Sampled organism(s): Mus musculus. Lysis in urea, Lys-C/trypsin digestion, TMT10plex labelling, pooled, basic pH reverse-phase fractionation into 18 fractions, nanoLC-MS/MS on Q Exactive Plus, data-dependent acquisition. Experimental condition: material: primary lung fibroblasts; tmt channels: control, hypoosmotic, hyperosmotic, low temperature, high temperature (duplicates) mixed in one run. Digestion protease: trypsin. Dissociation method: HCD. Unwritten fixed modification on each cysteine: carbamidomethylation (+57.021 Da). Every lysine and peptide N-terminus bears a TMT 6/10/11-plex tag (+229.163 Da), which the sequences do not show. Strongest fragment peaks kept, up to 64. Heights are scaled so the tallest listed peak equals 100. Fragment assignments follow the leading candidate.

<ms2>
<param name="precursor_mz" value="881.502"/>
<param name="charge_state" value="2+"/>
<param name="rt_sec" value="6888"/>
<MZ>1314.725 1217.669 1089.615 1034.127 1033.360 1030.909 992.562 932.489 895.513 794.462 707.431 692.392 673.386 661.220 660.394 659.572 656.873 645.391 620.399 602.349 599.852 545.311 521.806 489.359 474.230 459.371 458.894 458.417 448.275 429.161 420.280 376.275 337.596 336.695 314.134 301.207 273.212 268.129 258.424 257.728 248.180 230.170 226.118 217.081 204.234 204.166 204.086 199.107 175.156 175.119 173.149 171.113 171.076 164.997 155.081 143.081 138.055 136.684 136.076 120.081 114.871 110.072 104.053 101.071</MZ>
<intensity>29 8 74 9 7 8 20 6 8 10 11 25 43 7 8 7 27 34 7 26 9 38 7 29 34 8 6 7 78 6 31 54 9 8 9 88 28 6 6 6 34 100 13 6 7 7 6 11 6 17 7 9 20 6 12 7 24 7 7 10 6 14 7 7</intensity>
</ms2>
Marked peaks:
104.053 → imm(M)
120.081 → imm(F)
155.081 → int PG
171.113 → int PT-CO
199.107 → int PT
226.118 → int PGA
230.170 → whole tag
273.212 → a1
301.207 → b1
376.275 → y1
420.280 → a2
448.275 → b2
489.359 → y2
545.311 → y8++
602.349 → b4
620.399 → y3
645.391 → a5
673.386 → b5
707.431 → y4
794.462 → y5
895.513 → y6
992.562 → y7
1089.615 → y8
1217.669 → y10
1314.725 → y11
ID: AFPGAPPTSSMLK (99%)
PTMs: only the fixed ones | Molecular formula: C75[13C]8H134N16[15N]2O21S | Cleavages seen: 12 of 12 | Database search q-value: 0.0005 | Source protein: Transcription factor JunD (Jund, P15066) | Protein's organism: Mus musculus | Observed mass: 1760.989 Da | Order not shown by the fragments: none